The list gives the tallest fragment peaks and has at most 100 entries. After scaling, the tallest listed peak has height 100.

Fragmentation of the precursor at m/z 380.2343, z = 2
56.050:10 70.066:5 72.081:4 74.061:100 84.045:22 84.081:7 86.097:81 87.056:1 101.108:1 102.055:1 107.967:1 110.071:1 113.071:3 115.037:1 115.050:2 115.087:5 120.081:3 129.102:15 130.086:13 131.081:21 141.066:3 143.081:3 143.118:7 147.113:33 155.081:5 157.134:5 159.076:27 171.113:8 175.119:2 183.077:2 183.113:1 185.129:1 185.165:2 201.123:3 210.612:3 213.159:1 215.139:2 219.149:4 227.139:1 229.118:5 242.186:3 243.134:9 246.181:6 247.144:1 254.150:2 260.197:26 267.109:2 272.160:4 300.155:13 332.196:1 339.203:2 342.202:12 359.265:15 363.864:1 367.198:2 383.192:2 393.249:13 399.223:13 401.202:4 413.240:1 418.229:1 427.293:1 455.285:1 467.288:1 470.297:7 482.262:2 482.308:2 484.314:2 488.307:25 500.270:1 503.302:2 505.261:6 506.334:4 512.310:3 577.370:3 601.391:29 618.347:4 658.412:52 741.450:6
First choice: TGLEVLK
Assignment confidence: almost certain
Modifications: none | Elemental formula: C34H62N8O11 | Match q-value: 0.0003 | Protein match: Uncharacterized protein (NVIE_021730, A0A060HLV0) | Position in protein: 679-685 | Neutral mass: 758.454 Da | Order not shown by the fragments: none
Ions assigned:
72.081,Imm-V
74.061,a1
84.045,Imm-E-H2O
84.081,Imm-K-NH3
86.097,Imm-L/I
101.108,Imm-K
102.055,Imm-E
129.102,y1-H2O
130.086,y1-NH3
131.081,a2
141.066,b2-H2O
143.118,int GL-CO
147.113,y1
159.076,b2
171.113,int GL
185.165,int VL-CO
201.123,int EV-CO
213.159,int VL
215.139,int LE-CO
229.118,int EV
242.186,y2-H2O
243.134,int LE
254.150,b3-H2O
260.197,y2
272.160,b3
300.155,int GLE
342.202,int LEV
359.265,y3
383.192,b4-H2O
399.223,int GLEV
401.202,b4
455.285,int LEVL
470.297,y4-H2O
482.262,b5-H2O
488.307,y4
500.270,b5
601.391,y5
658.412,y6

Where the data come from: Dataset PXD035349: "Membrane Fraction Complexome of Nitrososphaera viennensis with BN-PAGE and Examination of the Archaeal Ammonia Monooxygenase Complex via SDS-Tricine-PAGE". Species sampled: Nitrososphaera viennensis EN76. Membrane fractions were isolated by ultracentrifugation, solubilised with DDM and separated by 3-12% BN-PAGE or 15% SDS-Tricine-PAGE. Gel bands were reduced, alkylated and digested with trypsin, chymotrypsin or GluC, then desalted on C18 StageTips. Analysis by nanoLC-MS/MS on a Q Exactive HF-X with HCD. Sample details: strain: EN76; material: membrane fraction; medium: freshwater medium with ammonium chloride and pyruvate; setting: continuous bioreactor culture; extract: n-dodecyl-beta-D-maltoside solubilised membrane proteins, gel bands. Protease for the digest: trypsin. Fragments with a clear isotope pattern were recalculated as singly charged ions.